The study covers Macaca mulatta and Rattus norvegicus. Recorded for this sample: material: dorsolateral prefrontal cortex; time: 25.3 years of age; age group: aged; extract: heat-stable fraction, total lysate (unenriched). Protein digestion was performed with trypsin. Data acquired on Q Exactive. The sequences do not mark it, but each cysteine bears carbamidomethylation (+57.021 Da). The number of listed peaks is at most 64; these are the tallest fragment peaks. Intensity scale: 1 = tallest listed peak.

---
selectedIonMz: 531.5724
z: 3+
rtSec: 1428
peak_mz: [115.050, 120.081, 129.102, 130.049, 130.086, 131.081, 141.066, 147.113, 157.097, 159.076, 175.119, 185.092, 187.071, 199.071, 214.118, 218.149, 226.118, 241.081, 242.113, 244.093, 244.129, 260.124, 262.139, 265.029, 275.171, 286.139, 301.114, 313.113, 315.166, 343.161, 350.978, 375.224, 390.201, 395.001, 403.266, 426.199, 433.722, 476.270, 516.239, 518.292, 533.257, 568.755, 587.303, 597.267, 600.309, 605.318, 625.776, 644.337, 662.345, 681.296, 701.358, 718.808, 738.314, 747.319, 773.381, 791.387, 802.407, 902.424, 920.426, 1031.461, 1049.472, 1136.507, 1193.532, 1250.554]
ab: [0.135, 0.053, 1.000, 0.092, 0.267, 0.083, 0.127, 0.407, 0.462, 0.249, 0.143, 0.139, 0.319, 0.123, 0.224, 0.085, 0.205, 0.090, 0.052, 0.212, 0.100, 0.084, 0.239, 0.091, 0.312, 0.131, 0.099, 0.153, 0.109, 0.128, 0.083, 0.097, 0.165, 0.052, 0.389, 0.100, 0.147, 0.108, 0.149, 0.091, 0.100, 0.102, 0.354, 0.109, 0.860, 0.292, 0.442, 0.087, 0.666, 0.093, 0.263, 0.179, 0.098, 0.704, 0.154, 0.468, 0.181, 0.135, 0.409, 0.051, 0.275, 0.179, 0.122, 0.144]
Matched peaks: 147.113 [y1]; 218.149 [y2]; 275.171 [y3]; 403.266 [y4]; 518.292 [y5]; 605.318 [y6]; 662.345 [y7]; 791.387 [y8]; 920.426 [y9]; 1049.472 [y10]; 1136.507 [y11]; 568.755 [y11++]; 1193.532 [y12]; 597.267 [y12++]; 1250.554 [y13]; 625.776 [y13++]; 718.808 [y15++]; 747.319 [y16++]; 157.097 [b2]; 214.118 [b3]; 343.161 [b4]; 130.086 [y1-NH3]; 644.337 [y7-H2O]; 773.381 [y8-H2O]; 902.424 [y9-H2O]; 1031.461 [y10-H2O]; 516.239 [y10-H2O++]; 681.296 [y14-H2O++]; 738.314 [y16-H2O++]; 129.102 [a2]; 315.166 [a4]; 115.050 [internal-GG]; 159.076 [internal-GE-CO]; 187.071 [internal-GE]; 244.093 [internal-GGE]; 244.129 [internal-DK]; 301.114 [internal-GGEG]
Best candidate: VGGEGGSEEEGSDKGAK - 0.99
Modifications: none; Chemical formula: C62H101N19O30; Theoretical neutral mass: 1591.6962 Da; Error: -0.5 ppm; Intensity explained: 69%; Cleavages seen: 16 of 16; Precursor neutral mass: 1591.695 Da